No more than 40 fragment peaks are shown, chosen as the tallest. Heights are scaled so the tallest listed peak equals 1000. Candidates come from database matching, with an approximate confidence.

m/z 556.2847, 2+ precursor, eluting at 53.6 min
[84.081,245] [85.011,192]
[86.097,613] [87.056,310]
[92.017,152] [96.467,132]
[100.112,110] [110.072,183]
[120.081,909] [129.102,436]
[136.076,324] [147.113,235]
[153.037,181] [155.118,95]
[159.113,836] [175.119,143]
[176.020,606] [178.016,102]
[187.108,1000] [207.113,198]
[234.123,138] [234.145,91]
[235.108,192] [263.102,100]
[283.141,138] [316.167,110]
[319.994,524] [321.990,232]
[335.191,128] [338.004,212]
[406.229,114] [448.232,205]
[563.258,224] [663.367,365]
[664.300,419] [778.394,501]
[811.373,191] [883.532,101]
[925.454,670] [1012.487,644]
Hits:
1. VSFDGSIATSK	almost certain
Modifications: none; Formula: C48H78N12O18; Calculated mass: 1110.5557 Da; Error: -0.8 ppm; Matched intensity: 60%; Bond coverage: 8 of 10; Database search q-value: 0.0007
Matched peaks: 84.08 (imm K-NH3) | 86.10 (imm L/I) | 120.08 (imm F) | 129.10 (y(1)-H2O) | 147.11 (y(1)) | 159.11 (a(2)) | 187.11 (b(2)) | 207.11 (internal SF-CO) | 234.15 (y(2)) | 235.11 (internal SF) | 263.10 (internal FD) | 316.17 (b(3)-H2O) | 335.19 (y(3)) | 406.23 (y(4)) | 663.37 (y(7)) | 778.39 (y(8)) | 925.45 (y(9)) | 1012.49 (y(10))

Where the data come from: The study's record names Caenorhabditis briggsae and Pristionchus pacificus. Experimental condition: material: whole animals (gravid adults); genotype: wild type; treatment: IgG control (rabbit IgG); time: adult; extract: immunoprecipitation. Digestion enzyme: trypsin. How were the spectra acquired? On Q Exactive Plus, using HCD.